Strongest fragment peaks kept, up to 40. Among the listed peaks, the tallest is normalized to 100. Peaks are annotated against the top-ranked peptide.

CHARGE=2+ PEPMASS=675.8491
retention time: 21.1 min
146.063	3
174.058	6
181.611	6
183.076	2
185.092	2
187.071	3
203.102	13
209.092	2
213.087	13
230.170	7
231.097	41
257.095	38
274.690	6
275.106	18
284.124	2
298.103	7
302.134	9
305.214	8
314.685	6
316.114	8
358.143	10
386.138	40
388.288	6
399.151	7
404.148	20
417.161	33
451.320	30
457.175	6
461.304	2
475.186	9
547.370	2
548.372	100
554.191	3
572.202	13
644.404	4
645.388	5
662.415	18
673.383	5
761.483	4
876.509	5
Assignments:
451.32 y1 +K[TMTpro]
548.37 y2 +P
662.42 y3 +N
761.48 y4 +V
876.51 y5 +D
174.06 b1 +[Acetyl]-M
275.11 b2 +T
404.15 b3 +E
475.19 b4 +A
644.40 y3-H2O
645.39 y3-NH3
257.10 b2-H2O
386.14 b3-H2O
457.18 b4-H2O
572.20 b5-H2O
146.06 a1
187.07 int(AD)
203.10 int(TE-CO)
213.09 int(TE-H2O)
231.10 int(TE)
284.12 int(TEA-H2O)
298.10 int(EAD-H2O)
302.13 int(TEA)
316.11 int(EAD)
417.16 int(TEAD)
305.21 intact tag
Assignment: [Acetyl]-MTEADVNPK[TMTpro]
Match confidence: 99%
Modifications: acetylation on the N-terminus and a TMTpro tag on K9
Chemical formula: C51[13C]7H96N12[15N]2O20S
Error: +1.1 ppm
Intensity explained: 87%
Cleavages seen: 8 of 8
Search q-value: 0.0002
Measured neutral mass: 1349.684 Da
Order taken from the database: none

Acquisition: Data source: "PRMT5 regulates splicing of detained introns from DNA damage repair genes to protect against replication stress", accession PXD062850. This sample is of Homo sapiens origin. Sample details: material: Merkel cell carcinoma cells. The digest was prepared with trypsin. Recorded with HCD fragmentation (instrument: Orbitrap Eclipse).